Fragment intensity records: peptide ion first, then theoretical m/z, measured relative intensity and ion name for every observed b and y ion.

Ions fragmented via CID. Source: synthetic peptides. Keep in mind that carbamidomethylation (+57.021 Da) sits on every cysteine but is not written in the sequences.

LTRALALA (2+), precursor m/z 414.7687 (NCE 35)
203.139 9 y2
215.139 4 b2
274.176 5 y3
307.703 2 y6++
313.703 6 b6++
358.227 4 y7++
370.245 100 b7++
371.240 18 b3
387.260 11 y4
442.277 2 b4
458.297 4 y5
555.361 12 b5
614.398 9 y6
626.398 30 b6
739.482 17 b7

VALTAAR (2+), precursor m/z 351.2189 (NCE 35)
171.113 45 b2
175.119 2 y1
246.156 4 y2
266.166 16 y5++
284.197 14 b3
317.193 11 y3
385.245 7 b4
418.241 34 y4
456.282 3 b5
531.325 100 y5
602.362 10 y6

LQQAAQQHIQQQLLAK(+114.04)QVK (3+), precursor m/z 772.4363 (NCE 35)
242.150 21 b2
246.181 4 y2
344.211 2 y5++
370.208 17 b3
374.240 11 y3
400.753 4 y6++
441.246 13 b4
453.233 5 b8++
457.295 6 y7++
509.775 6 b9++
512.283 17 b5
521.324 4 y8++
573.804 11 b10++
585.354 6 y9++
616.378 45 y4
637.834 22 b11++
640.341 23 b6
649.383 10 y10++
687.415 100 y5
701.863 45 b12++
705.925 23 y11++
758.405 48 b13++
800.499 83 y6
814.947 40 b14++
838.484 13 y13++
850.466 12 b15++
902.513 27 y14++
905.459 14 b8
913.583 37 y7
938.032 68 y15++
971.534 14 b16++
973.550 72 y16++
1018.543 14 b9
1035.564 11 b17++
1037.579 89 y17++
1041.641 20 y8
1085.098 42 b18++
1101.609 4 y18++
1146.601 14 b10
1169.700 14 y9
1274.660 5 b11
1297.759 5 y10
1402.719 2 b12
1410.843 3 y11
1515.803 1 b13
1547.902 2 y12
1628.887 1 b14
1699.924 3 b15

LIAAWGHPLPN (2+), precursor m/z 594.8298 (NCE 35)
227.175 26 b2
230.114 38 y2
298.213 17 b3
343.198 2 y3
369.250 13 b4
410.709 4 y7++
440.250 11 y4
446.227 3 y8++
480.277 4 b9++
481.746 23 y9++
528.803 19 b10++
538.288 10 y10++
555.329 28 b5
577.309 15 y5
612.350 3 b6
634.331 55 y6
749.409 13 b7
820.410 55 y7
846.462 2 b8
891.447 33 y8
959.546 95 b9
962.484 100 y9
1056.599 2 b10
1075.568 1 y10

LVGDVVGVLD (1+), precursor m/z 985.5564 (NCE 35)
385.208 4 b4
484.277 7 b5
502.287 11 y5
583.345 20 b6
601.356 3 y6
640.366 39 b7
716.383 1 y7
739.435 100 b8
773.404 5 y8
852.519 80 b9
872.472 2 y9

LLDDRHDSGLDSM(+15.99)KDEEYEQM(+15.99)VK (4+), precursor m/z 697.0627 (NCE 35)
227.175 5 b2
342.202 4 b3
375.698 5 b6++
393.217 4 y3
407.194 4 y6++
433.212 18 b7++
457.229 5 b4
476.728 14 b8++
505.239 18 b9++
521.275 11 y4
533.919 2 b14+++
561.781 18 b10++
572.262 12 b15+++
593.750 2 y9++
611.934 7 y15+++
613.330 4 b5
615.276 11 b16+++
619.294 41 b11++
640.945 5 y16+++
650.318 18 y5
657.798 4 y10++
658.290 14 b17+++
662.810 5 b12++
679.287 9 y17+++
712.644 11 b18+++
724.974 2 y18+++
731.315 4 y11++
736.328 9 b13++
750.389 9 b6
755.659 14 b19+++
774.831 27 y12++
777.007 18 y19+++
798.345 5 b20+++
800.375 20 b14++
813.381 23 y6
815.350 39 y20+++
832.345 84 y13++
853.692 100 y21+++
857.889 5 b15++
865.416 11 b7
888.887 4 y14++
891.387 25 y22+++
917.398 16 y15++
922.410 9 b16++
942.424 9 y7
952.448 4 b8
960.914 29 y16++
986.931 5 b17++
1009.470 4 b9
1018.427 7 y17++
1068.463 4 b18++
1071.466 5 y8
1122.554 2 b10
1186.493 7 y9